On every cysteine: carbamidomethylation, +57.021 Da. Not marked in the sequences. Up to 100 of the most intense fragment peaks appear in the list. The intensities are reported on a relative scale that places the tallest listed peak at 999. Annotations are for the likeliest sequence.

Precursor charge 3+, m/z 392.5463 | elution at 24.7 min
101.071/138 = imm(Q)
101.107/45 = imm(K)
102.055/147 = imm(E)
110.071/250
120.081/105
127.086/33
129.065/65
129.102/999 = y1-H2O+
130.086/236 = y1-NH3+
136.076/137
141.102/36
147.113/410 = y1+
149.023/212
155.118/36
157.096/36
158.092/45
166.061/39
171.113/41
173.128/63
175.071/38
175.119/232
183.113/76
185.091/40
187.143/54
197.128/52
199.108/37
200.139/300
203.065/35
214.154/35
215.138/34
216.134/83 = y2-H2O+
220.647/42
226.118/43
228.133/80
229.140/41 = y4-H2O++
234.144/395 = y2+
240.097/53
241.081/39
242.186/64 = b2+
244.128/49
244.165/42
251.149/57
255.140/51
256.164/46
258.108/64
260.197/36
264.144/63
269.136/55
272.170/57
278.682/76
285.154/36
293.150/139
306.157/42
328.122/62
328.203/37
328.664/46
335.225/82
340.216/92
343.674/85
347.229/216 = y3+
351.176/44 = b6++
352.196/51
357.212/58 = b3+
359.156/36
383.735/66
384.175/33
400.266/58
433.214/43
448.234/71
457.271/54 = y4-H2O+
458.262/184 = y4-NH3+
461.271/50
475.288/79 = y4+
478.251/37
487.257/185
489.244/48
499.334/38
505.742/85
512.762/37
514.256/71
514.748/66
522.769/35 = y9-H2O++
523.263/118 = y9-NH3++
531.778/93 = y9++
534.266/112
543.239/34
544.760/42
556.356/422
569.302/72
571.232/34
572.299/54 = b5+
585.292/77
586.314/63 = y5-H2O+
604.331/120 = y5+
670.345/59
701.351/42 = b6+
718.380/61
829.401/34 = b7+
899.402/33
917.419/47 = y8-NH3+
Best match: LKDSQEQLSK (high)
Modifications: none; Molecular formula: C49H86N14O19; Calculated mass: 1174.6194 Da; Precursor mass error: -1.9 ppm; Bonds covered: 8 of 9; Neutral mass: 1174.617 Da; Order not fixed by the main ion series: S4-Q5
Probably mixed in: NLGVKPR (2+, m/z 392.24): 175.119 [y1+] | 228.133 [b2+] | 272.170 [y2+] | 285.154 [b3+] | 400.266 [y3+] | 499.334 [y4+] | 556.356 [y5+]

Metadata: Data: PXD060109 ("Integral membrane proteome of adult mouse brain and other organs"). The biological material was derived from Mus musculus. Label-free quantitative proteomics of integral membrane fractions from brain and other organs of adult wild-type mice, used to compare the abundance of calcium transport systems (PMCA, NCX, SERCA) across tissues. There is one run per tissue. The sample: genotype: wild type; material: spleen; extract: integral membrane fraction (carbonate-extracted); time: adult. Proteins were proteolysed with trypsin.